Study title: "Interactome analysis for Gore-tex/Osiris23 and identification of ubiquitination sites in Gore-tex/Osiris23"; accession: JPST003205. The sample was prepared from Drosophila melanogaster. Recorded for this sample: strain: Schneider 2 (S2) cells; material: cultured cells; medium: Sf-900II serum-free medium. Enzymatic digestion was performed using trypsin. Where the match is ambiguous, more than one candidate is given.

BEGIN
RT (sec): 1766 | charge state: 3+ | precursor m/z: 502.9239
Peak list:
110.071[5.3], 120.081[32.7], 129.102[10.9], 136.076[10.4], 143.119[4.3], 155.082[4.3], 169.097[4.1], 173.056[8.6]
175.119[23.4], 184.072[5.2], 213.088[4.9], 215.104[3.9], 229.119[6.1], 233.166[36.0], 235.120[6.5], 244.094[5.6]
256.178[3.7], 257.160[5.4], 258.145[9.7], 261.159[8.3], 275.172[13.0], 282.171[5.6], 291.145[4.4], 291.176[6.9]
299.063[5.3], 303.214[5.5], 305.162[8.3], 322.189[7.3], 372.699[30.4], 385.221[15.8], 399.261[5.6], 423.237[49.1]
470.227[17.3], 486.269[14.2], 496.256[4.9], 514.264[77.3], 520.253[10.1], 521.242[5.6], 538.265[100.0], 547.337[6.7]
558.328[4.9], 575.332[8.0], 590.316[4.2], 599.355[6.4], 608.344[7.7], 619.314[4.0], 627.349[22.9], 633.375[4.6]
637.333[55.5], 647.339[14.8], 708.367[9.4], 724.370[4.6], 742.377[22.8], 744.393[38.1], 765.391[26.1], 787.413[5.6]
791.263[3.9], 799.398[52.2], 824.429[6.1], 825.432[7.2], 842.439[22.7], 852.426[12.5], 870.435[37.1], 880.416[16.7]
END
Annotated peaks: b2-NH3++ at 120.08 | internal-DG at 173.06 | y1 at 175.12 | internal-VD at 215.10 | internal-VE at 229.12 | internal-DGA at 244.09 | b2 at 256.18 | y2-NH3 at 305.16 | y2 at 322.19 | b3 at 385.22 | y3 at 423.24 | a4 at 486.27 | b4-H2O at 496.26 | b4 at 514.26 | y4-H2O at 520.25 | y4-NH3 at 521.24 | y4 at 538.27 | a5 at 599.36 | b5 at 627.35 | y5 at 637.33 | y6 at 708.37 | b6-H2O at 724.37 | b6 at 742.38 | y7 at 765.39 | b7 at 799.40 | a8 at 842.44 | b8-H2O at 852.43 | b8 at 870.44 | y8 at 880.42
First choice: RVEEIDGAVDTFR
Estimated confidence: 99%
Mods: none | Elemental formula: C64H103N19O23 | Monoisotopic mass: 1505.7474 Da | Error: +1.6 ppm | Matched intensity: 67% | Backbone bonds with an ion: 11 of 12 | Protein's organism: Drosophila melanogaster | Observed mass: 1505.750 Da | Order taken from the database: R1-V2